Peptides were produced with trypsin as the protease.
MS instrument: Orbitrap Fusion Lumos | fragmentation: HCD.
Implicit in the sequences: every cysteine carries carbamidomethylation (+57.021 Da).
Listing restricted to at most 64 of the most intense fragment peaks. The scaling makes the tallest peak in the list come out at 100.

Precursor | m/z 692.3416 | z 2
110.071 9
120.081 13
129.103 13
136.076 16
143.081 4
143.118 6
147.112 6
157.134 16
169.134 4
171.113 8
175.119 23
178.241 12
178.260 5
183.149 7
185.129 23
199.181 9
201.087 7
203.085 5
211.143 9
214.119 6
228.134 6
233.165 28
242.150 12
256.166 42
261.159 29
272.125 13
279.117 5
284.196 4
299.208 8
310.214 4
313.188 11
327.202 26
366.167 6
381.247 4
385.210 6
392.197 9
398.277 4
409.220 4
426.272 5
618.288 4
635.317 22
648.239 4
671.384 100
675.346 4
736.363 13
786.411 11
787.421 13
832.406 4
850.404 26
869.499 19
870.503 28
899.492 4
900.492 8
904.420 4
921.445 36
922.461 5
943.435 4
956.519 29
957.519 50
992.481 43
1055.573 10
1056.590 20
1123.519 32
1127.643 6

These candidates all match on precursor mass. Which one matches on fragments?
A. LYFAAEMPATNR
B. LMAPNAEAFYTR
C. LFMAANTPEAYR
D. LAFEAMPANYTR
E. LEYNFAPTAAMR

C.

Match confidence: 99%
Matched peaks: 120.081 [Imm-F], 136.076 [Imm-Y], 175.119 [y1], 233.165 [a2], 261.159 [b2], 392.197 [b3], 409.220 [y3], 618.288 [y5-NH3], 635.317 [y5], 736.363 [y6], 850.404 [y7], 904.420 [y8-NH3], 921.445 [y8], 992.481 [y9], 1123.519 [y10]
Likely also present: ALAAVGLDPGAATVR, charge 2, m/z 691.39; its peaks: 185.129 [b2], 256.166 [b3], 327.202 [b4], 426.272 [b5], 671.384 [y7], 786.411 [y8], 899.492 [y9], 956.519 [y10]